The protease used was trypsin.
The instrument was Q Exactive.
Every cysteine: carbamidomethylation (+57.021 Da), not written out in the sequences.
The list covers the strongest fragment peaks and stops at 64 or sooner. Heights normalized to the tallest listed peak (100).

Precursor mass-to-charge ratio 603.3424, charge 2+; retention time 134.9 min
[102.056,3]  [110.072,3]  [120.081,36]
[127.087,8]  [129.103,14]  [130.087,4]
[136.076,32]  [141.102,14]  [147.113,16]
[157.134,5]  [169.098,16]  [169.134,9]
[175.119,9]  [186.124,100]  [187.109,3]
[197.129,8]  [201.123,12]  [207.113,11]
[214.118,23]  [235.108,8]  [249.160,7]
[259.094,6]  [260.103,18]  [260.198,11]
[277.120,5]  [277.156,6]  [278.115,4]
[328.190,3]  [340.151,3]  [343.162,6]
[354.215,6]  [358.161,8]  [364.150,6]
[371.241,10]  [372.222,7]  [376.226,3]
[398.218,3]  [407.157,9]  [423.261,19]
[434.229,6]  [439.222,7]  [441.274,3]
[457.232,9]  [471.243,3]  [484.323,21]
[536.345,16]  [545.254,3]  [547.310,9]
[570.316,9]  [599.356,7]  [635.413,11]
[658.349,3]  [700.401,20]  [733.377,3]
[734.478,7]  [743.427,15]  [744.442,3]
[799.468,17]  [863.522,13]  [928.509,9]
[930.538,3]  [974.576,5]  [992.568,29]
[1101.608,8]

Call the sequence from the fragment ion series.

The precursor appears at m/z 603.3424 with charge 2+; its neutral mass is 1204.670 Da.

y ladder, starting at 19.018 for water plus a proton, read from the C-terminus:
y1 147.113: +128.095 = K
y2 260.198: +113.085 = L/I
y3 423.261: +163.063 = Y
y4 536.345: +113.084 = L/I
y5 635.413: +99.068 = V
y6 734.478: +99.065 = V
y7 863.522: +129.044 = E
y8 992.568: +129.046 = E
Delta mass, final y ion to intact peptide (MH+): 213.11 = a mass that would fit G + R, or N + V

b fragments, read from the N-terminus, starting with one proton (1.007):
b2 214.118: +213.111 = a mass that would fit G + R, or N + V
b3 343.162: +129.044 = E

Combined: <gap 213.111>EEVVLYLK. These steps give only the mass of each gap. Read L as L or I.

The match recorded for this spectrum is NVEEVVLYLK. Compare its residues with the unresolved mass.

- NV: calculated 213.111, observed 213.111
The whole peptide comes to 1204.670 Da, against 1204.670 measured.

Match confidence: 0.99
Marked peaks: immonium E at 102.056, y1-H2O at 129.103, y1-NH3 at 130.087, immonium Y at 136.076, y1 at 147.113, a2 at 186.124, b2 at 214.118, int. LY-CO at 249.160, int. EE at 259.094, y2 at 260.198, int. LY at 277.156, int. EVV at 328.190, int. VEE-H2O at 340.151, b3 at 343.162, int. VEE at 358.161, int. VLY at 376.226, y3 at 423.261, int. EVVL at 441.274, int. VEEV at 457.232, y4 at 536.345, y5 at 635.413, y6 at 734.478, y7 at 863.522, y8 at 992.568